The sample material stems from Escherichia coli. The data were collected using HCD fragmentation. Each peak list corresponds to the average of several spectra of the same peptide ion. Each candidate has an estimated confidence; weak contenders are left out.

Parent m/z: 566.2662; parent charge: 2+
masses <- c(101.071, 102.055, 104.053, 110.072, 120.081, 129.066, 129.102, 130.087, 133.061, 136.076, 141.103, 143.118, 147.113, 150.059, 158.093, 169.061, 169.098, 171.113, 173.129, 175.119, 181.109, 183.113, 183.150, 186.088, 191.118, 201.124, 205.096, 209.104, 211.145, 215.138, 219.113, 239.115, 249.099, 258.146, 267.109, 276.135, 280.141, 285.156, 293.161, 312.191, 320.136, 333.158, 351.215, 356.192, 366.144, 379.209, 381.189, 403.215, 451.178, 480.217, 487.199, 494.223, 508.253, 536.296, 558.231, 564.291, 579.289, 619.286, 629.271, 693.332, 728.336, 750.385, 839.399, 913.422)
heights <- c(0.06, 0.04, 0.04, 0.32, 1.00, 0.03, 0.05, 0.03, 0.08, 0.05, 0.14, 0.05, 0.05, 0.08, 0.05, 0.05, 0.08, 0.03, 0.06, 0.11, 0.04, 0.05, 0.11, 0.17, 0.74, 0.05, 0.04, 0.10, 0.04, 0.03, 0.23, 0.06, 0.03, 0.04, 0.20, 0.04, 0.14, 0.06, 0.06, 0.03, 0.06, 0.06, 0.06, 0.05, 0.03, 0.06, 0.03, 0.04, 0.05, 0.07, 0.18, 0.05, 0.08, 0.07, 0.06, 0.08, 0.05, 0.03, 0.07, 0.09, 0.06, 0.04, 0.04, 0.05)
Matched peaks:
120.081  imm F
191.118  a2
110.072  imm H
219.113  b2
267.109  int. HE
487.199  y4
186.088  int. GQ
280.141  int. AAH
209.104  int. AH
150.059  y1
629.271  y6
558.231  y5
333.158  int. FGQ
379.209  int. VAAH
101.071  imm Q
285.156  int. GQV
728.336  y7
239.115  int. HE-CO
158.093  int. GQ-CO
143.118  int. VA-CO
913.422  y9
356.192  int. GQVA
205.096  int. FG
276.135  b3
104.053  imm M
102.055  imm E
181.109  int. AH-CO
249.099  int. HE-H2O
171.113  int. VA
Suggested sequence: AFGQVAAHEAM, probability 0.99
Mods: none; Molecular formula: C49H74N14O15S; Calculated monoisotopic mass: 1130.5179 Da; Protein's organism: Escherichia coli; Residues the ladder does not order: A1-F2, H8-A10